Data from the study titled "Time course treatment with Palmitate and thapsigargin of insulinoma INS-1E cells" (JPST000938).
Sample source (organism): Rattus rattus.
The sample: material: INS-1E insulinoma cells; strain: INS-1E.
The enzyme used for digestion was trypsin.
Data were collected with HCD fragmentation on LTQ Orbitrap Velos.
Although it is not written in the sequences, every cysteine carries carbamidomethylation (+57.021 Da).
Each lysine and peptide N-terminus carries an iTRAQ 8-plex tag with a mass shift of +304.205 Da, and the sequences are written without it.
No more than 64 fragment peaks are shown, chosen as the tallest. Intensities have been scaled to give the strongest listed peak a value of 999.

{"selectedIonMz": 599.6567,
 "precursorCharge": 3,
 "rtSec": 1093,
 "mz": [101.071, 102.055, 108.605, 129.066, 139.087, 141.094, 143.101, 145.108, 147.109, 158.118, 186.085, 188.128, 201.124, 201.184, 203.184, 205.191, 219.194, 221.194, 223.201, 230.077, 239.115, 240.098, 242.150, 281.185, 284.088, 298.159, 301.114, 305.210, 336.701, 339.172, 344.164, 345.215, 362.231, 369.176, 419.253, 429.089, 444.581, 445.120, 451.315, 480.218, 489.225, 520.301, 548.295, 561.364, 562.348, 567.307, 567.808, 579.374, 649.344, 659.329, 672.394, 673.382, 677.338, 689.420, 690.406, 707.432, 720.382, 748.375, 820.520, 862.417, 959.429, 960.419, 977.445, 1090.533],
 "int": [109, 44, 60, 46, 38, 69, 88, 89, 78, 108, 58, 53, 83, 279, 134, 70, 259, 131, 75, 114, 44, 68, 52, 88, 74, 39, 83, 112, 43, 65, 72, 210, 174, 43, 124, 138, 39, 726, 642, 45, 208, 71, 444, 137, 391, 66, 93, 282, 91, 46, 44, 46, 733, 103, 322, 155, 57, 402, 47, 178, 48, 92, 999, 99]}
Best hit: GGEEANDLQQK
How sure: 99%
Next best: -
Modified residues: only the fixed ones; Formula: C61[13C]14H125N21[15N]2O27; Mass error: -2.4 ppm; Protein match: WIZ zinc finger (Wiz, A0A8I5ZPR7); Precursor neutral mass: 1795.948 Da; Order not fixed by the main ion series: none
Fragment annotation: 451.32 -> y1, 579.37 -> y2, 707.43 -> y3, 820.52 -> y4, 362.23 -> b1, 419.25 -> b2, 548.30 -> b3, 677.34 -> b4, 748.38 -> b5, 862.42 -> b6, 977.45 -> b7, 1090.53 -> b8, 561.36 -> y2-18, 562.35 -> y2-17, 689.42 -> y3-18, 690.41 -> y3-17, 659.33 -> b4-18, 959.43 -> b7-18, 960.42 -> b7-17, 520.30 -> a3, 649.34 -> a4, 720.38 -> a5, 186.09 -> internal AN, 230.08 -> internal ND, 242.15 -> internal LQ, 301.11 -> internal AND, 101.07 -> imm. Q, 102.06 -> imm. E, 305.21 -> intact tag